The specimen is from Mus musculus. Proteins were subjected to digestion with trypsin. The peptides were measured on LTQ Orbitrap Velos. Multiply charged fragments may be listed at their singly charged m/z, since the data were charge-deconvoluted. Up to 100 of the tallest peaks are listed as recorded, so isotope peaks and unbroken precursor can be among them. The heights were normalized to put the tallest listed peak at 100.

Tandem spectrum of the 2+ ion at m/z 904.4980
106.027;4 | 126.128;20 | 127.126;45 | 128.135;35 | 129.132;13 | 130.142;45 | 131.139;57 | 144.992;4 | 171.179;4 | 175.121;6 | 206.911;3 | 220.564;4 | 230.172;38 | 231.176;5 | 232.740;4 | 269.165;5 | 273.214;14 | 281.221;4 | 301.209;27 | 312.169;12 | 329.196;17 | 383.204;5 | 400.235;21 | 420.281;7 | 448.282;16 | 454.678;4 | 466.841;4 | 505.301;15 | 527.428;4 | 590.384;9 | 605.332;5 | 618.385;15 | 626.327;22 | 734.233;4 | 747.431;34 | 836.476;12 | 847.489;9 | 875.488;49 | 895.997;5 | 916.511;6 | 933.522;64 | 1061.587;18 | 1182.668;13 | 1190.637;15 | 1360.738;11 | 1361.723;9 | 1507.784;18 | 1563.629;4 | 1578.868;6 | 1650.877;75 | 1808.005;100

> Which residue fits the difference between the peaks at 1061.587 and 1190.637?
With a residue mass of 129.043, glutamate (E) matches the gap of 129.050.

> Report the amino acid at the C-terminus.
Arginine, symbol R.

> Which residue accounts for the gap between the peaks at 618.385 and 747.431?
That is a gap of 129.046, so it matches glutamate (E) (residue mass 129.043).

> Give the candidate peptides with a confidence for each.
(tmt)-AFGLEQPPLPEAPGR
How sure: very strong
Next best: none

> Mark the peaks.
reporter = 126.128, reporter = 127.126, reporter = 128.135, reporter = 129.132, reporter = 130.142, reporter = 131.139, y1 = 175.121, intact tag = 230.172, intact tag iso1 = 231.176, a1 = 273.214, b1 = 301.209, y3-NH3 = 312.169, y3 = 329.196, y4-NH3 = 383.204, y4 = 400.235, a2 = 420.281, b2 = 448.282, b3 = 505.301, int. PPLPEA = 605.332, b4 = 618.385, y6 = 626.327, b5 = 747.431, y8 = 836.476, a6 = 847.489, b6 = 875.488, parent-NH3 2+ = 895.997, y9-NH3 = 916.511, y9 = 933.522, y10 = 1061.587, b9 = 1182.668, y11 = 1190.637, y13 = 1360.738, y14 = 1507.784, parent = 1808.005

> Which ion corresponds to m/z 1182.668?
The ion at m/z 1182.668 is b9, corresponding to the first 9 residues (AFGLEQPPL), charge 1+.

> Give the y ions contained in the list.
y1, y3, y4, y6, y8, y9, y10, y11, y13 and y14.

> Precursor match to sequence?
Calc. m/z 904.4988, error -0.9 ppm.